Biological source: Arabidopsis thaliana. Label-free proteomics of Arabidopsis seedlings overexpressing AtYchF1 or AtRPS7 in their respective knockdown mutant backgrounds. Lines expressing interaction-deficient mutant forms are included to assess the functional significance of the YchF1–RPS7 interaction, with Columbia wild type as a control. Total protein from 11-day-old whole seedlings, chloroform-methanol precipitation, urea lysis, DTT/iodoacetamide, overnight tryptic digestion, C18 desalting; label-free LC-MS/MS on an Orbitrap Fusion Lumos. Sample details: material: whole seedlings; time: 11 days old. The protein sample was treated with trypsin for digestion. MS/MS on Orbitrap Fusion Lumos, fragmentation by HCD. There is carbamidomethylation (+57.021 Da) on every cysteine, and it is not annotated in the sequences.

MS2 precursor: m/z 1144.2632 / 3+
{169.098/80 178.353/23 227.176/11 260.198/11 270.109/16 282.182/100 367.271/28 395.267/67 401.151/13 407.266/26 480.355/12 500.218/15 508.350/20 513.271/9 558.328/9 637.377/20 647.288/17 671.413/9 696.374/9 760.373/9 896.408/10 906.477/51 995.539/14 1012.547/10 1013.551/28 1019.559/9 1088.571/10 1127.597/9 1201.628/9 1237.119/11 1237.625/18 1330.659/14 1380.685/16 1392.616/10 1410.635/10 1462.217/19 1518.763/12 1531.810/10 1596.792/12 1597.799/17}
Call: PAILLYTADAGENWDRIPLSSQLPGDMVFIK
Est. probability: 0.90
Modified residues: none
Elemental formula: C157H244N38O46S
Theoretical neutral mass: 3429.7643 Da
Matched intensity: 76%
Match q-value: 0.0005
Order taken from the database: P1-A2, T7-D9, G11-I17, P18-Q22, P24-D26, M27-V28, I30-K31
Assigned peaks:
{169.098/80(b2) 178.353/23(unassigned) 227.176/11(int IL) 260.198/11(y2) 270.109/16(int PGD) 282.182/100(b3) 367.271/28(a4) 395.267/67(b4) 401.151/13(int PGDM) 407.266/26(y3) 480.355/12(a5) 500.218/15(int PGDMV) 508.350/20(b5) 513.271/9(int PLSSQ) 558.328/9(unassigned) 637.377/20(y5) 647.288/17(int PGDMVF) 671.413/9(b6) 696.374/9(unassigned) 760.373/9(unassigned) 896.408/10(unassigned) 906.477/51(y8) 995.539/14(unassigned) 1012.547/10(unassigned) 1013.551/28(unassigned) 1019.559/9(y9) 1088.571/10(unassigned) 1127.597/9(unassigned) 1201.628/9(y21^2) 1237.119/11(y22^2) 1237.625/18(y22^2 13C) 1330.659/14(unassigned) 1380.685/16(y25^2) 1392.616/10(unassigned) 1410.635/10(unassigned) 1462.217/19(y26^2) 1518.763/12(y27^2) 1531.810/10(y14) 1596.792/12(unassigned) 1597.799/17(unassigned)}